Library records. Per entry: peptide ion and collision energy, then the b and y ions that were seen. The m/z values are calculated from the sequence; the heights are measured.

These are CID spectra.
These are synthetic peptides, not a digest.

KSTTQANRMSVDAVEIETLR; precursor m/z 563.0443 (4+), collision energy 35
159.09 1 b(3)++
175.12 7 y(1)+
195.13 1 y(3)++
216.13 1 b(2)+
259.65 2 y(4)++
288.20 10 y(2)+
309.17 1 b(6)++
316.19 12 y(5)++
317.18 2 b(3)+
340.17 1 b(9)+++
366.19 2 b(7)++
369.19 4 b(10)+++
380.71 6 y(6)++
389.25 27 y(3)+
402.21 4 b(11)+++
418.23 4 b(4)+
430.25 8 y(7)++
440.55 7 b(12)+++
444.24 5 b(8)++
464.23 19 b(13)+++
465.77 5 y(8)++
497.25 51 b(14)+++
506.94 14 y(13)+++
509.76 8 b(9)++
518.29 47 y(4)+
523.28 8 y(9)++
540.27 52 b(15)+++
544.95 58 y(14)+++
546.29 30 b(5)+
568.63 2 y(15)+++
572.81 6 y(10)++
577.96 23 b(16)+++
602.81 7 b(11)++
611.32 6 y(16)+++
616.33 9 y(11)++
617.33 7 b(6)+
620.98 26 b(17)+++
631.38 33 y(5)+
645.00 9 y(17)+++
660.32 19 b(12)++
678.68 10 y(18)+++
681.85 2 y(12)++
692.35 10 b(19)+++
695.84 91 b(13)++
731.37 13 b(7)+
745.38 75 b(14)++
759.90 5 y(13)++
760.42 37 y(6)+
809.90 100 b(15)++
852.44 3 y(15)++
859.49 6 y(7)+
866.44 9 b(16)++
887.47 1 b(8)+
916.47 2 y(16)++
930.53 5 y(8)+
930.96 5 b(17)++
981.48 1 b(18)++
1017.52 1 y(18)++
1018.51 1 b(9)+
1105.54 1 b(10)+
1144.62 1 y(10)+
1319.64 1 b(12)+

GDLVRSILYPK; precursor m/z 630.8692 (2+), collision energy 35
244.17 28 y(2)+
271.16 1 b(5)++
286.14 1 b(3)+
317.20 1 y(5)++
371.22 1 b(7)++
385.21 1 b(4)+
407.23 11 y(3)+
427.76 1 b(8)++
438.77 1 y(7)++
488.30 1 y(8)++
509.29 1 b(9)++
520.31 3 y(4)+
541.31 3 b(5)+
544.84 78 y(9)++
557.82 2 b(10)++
633.40 1 y(5)+
720.43 2 y(6)+
741.43 6 b(7)+
854.51 26 b(8)+
876.53 1 y(7)+
975.60 2 y(8)+
1017.57 100 b(9)+
1088.68 1 y(9)+
1114.63 1 b(10)+
1203.71 1 y(10)+

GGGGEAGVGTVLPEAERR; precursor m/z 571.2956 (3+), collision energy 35
166.11 1 y(2)++
172.07 1 b(3)+
175.12 1 y(1)+
229.09 2 b(4)+
230.63 1 y(3)++
266.15 1 y(4)++
331.22 1 y(2)+
358.14 5 b(5)+
379.20 1 y(6)++
429.17 9 b(6)+
435.74 1 y(7)++
460.26 1 y(3)+
485.28 2 y(8)++
486.19 2 b(7)+
531.30 1 y(4)+
535.80 4 y(9)++
564.31 38 y(10)++
585.26 5 b(8)+
613.85 15 y(11)++
642.28 60 b(9)+
642.36 60 y(12)++
660.34 1 y(5)+
677.88 100 y(13)++
742.40 16 y(14)++
743.33 2 b(10)+
757.40 1 y(6)+
770.91 10 y(15)++
799.42 8 y(16)++
827.93 1 y(17)++
842.40 1 b(11)+
870.48 1 y(7)+
955.48 1 b(12)+
1127.62 1 y(10)+
1181.58 1 b(14)+
1381.66 1 b(16)+

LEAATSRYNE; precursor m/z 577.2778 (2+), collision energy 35
243.13 43 b(2)+
262.10 9 y(2)+
314.17 22 b(3)+
365.20 1 b(7)++
385.18 18 y(6)++
385.21 18 b(4)+
420.70 1 y(7)++
425.17 11 y(3)+
446.73 1 b(8)++
456.21 5 y(8)++
486.26 14 b(5)+
503.75 51 b(9)++
520.74 3 y(9)++
668.30 40 y(5)+
729.39 22 b(7)+
769.35 60 y(6)+
840.38 30 y(7)+
892.45 28 b(8)+
911.42 100 y(8)+
1006.50 13 b(9)+
1040.46 3 y(9)+

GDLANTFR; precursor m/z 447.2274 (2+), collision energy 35
173.06 3 b(2)+
175.12 10 y(1)+
269.14 1 y(4)++
286.14 29 b(3)+
304.66 1 y(5)++
322.19 15 y(2)+
357.18 39 b(4)+
361.20 62 y(6)++
418.72 2 y(7)++
423.24 24 y(3)+
471.22 8 b(5)+
537.28 100 y(4)+
572.27 6 b(6)+
608.32 71 y(5)+
719.34 3 b(7)+
721.40 13 y(6)+